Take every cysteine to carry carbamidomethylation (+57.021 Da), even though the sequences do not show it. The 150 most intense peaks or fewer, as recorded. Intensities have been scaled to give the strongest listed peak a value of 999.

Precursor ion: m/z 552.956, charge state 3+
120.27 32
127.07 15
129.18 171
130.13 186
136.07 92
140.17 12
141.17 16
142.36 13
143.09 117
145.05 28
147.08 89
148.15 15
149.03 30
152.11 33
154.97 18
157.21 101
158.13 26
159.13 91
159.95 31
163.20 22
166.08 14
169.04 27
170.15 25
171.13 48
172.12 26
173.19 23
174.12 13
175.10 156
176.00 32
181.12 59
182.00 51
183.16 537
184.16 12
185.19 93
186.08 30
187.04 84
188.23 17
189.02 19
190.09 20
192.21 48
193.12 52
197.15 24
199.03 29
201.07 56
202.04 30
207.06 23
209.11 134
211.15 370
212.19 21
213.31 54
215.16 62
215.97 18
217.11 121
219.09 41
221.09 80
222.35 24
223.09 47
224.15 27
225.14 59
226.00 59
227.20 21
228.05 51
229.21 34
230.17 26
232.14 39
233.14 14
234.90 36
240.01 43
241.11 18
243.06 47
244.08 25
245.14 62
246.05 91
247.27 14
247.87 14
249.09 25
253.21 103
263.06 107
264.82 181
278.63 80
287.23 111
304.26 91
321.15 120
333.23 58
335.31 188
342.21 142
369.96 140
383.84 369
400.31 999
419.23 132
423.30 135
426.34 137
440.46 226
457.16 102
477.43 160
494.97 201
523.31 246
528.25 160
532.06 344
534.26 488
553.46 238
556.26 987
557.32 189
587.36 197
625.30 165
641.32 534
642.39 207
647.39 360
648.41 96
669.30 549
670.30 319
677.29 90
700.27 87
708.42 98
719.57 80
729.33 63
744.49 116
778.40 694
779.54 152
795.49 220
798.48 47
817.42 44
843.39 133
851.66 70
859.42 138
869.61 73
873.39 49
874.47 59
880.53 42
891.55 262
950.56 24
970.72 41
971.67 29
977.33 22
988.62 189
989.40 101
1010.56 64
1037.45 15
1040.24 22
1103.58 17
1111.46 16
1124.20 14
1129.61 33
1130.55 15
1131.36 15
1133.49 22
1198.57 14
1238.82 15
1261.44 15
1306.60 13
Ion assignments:
147.08,y1
333.23,y3
534.26,y6
647.39,y7
778.40,y8
891.55,y9
988.62,y10
494.97,y10++
677.29,y13++
304.26,b2
419.23,b3
556.26,b4
278.63,b4++
669.30,b5
335.31,b5++
383.84,b6++
440.46,b7++
1010.56,b8
129.18,y1-H2O
130.13,y1-NH3
874.47,y9-NH3
528.25,a4
557.32,b4 iso1
648.41,y7 iso1
779.54,y8 iso1
Top candidate: FRDHIPLMIGGSGEK
Probability correct: 98%
Modified residues: none
Elemental formula: C73H117N21O21S
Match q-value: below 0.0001
Protein's organism: Mycolicibacterium smegmatis
Observed mass: 1655.846 Da
Stretches of unproven order: F1-R2, G10-S12, G13-E14

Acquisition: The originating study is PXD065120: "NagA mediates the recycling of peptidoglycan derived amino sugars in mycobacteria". The sample was sourced from Mycolicibacterium smegmatis. Sample conditions: material: whole cells; medium: Middlebrook 7H9; time: mid-exponential phase (OD600 0.8); genotype: wild type. Digested with trypsin. Instrument: Orbitrap Fusion. Fragment m/z values are accurate only to about 0.5.